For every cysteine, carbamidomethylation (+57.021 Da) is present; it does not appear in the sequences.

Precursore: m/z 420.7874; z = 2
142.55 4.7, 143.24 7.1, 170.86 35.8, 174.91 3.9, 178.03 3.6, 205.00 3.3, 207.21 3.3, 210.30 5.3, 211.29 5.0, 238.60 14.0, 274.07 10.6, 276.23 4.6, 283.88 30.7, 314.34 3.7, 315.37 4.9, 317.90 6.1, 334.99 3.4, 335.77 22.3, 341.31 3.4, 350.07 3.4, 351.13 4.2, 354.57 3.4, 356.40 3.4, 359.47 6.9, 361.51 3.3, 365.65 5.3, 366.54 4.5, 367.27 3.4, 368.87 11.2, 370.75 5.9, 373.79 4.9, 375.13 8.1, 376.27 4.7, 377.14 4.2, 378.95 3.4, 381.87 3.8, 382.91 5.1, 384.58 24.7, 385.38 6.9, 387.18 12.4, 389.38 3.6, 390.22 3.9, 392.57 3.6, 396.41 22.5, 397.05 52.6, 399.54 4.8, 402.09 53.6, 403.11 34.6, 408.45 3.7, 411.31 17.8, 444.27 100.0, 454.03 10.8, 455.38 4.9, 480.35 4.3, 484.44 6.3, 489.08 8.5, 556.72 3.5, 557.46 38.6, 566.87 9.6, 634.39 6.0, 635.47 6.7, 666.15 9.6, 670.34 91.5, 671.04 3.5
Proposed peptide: AVLLGIVR, secure
Modified residues: none | Calculated monoisotopic mass: 839.5593 Da | Mass error: +1.2 ppm | Share of listed intensity explained: 51% | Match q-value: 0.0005 | From protein: Branched-chain amino acid aminotransferase (C8U37_12511, A0A2T5IAU0) | Residues: 191-198 | Organism: Trichococcus patagoniensis | Observed mass: 839.560 Da | Residues whose order the peaks leave open: A1-V2
Identified fragments: 174.91 is y1 | 274.07 is y2 | 387.18 is y3 | 444.27 is y4 | 557.46 is y5 | 670.34 is y6 | 335.77 is y6(2+) | 170.86 is b2 | 283.88 is b3 | 397.05 is b4 | 454.03 is b5 | 666.15 is b7

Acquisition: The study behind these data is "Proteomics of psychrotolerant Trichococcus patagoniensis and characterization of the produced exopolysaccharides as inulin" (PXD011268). The analysed material came from Trichococcus patagoniensis. Experimental condition: strain: DSM 18806T; material: cells; treatment: growth at 30 °C; extract: French press lysate, in-gel tryptic digest; fraction: gel slice c. Proteins were digested with trypsin. How were the spectra acquired? On LTQ Orbitrap, using CID. MS2 resolution: low (0.5 m/z tolerance).